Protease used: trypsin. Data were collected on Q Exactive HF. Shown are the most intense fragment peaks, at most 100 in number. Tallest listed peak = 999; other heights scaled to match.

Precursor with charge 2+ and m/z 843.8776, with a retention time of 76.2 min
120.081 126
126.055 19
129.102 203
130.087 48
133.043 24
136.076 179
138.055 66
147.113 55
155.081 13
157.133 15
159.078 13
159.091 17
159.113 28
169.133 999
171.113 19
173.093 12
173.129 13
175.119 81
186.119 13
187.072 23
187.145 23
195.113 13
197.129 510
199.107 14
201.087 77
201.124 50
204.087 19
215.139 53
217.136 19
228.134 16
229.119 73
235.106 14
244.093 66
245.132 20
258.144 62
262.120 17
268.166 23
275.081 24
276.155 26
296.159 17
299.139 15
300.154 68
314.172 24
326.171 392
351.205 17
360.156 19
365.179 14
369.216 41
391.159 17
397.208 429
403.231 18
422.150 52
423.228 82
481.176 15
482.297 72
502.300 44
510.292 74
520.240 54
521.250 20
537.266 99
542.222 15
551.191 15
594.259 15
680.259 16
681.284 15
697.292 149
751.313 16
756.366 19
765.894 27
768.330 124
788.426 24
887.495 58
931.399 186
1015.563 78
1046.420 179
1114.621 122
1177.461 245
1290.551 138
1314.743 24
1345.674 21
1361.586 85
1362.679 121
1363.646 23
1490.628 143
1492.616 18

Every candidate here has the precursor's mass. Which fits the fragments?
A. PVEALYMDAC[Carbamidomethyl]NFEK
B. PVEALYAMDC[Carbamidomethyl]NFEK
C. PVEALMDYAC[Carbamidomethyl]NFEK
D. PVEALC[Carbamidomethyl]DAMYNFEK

Best fit: C
Per candidate, the matched b and y ions number 15 for A, 14 for B, 17 for C and 13 for D.

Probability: 99%
Assigned peaks: 147.113 [y1] | 276.155 [y2] | 423.228 [y3] | 537.266 [y4] | 697.292 [y5] | 768.330 [y6] | 931.399 [y7] | 1046.420 [y8] | 1177.461 [y9] | 1290.551 [y10] | 1361.586 [y11] | 1490.628 [y12] | 197.129 [b2] | 326.171 [b3] | 397.208 [b4] | 510.292 [b5] | 756.366 [b7] | 129.102 [y1-18] | 130.087 [y1-17] | 258.144 [y2-18] | 520.240 [y4-17] | 751.313 [y6-17] | 169.133 [a2] | 369.216 [a4] | 482.297 [a5] | 173.093 [int. EA-28] | 201.087 [int. EA] | 201.124 [int. VE-28] | 217.136 [int. LM-28] | 229.119 [int. VE] | 235.106 [int. YA] | 245.132 [int. LM] | 262.120 [int. NF] | 275.081 [int. C[Carbamidomethyl]N] | 296.159 [int. EAL-18] | 300.154 [int. VEA] | 314.172 [int. EAL] | 360.156 [int. LMD] | 391.159 [int. NFE] | 422.150 [int. C[Carbamidomethyl]NF] | 481.176 [int. MDYA] | 551.191 [int. C[Carbamidomethyl]NFE] | 120.081 [imm F] | 133.043 [imm C(cam)] | 136.076 [imm Y]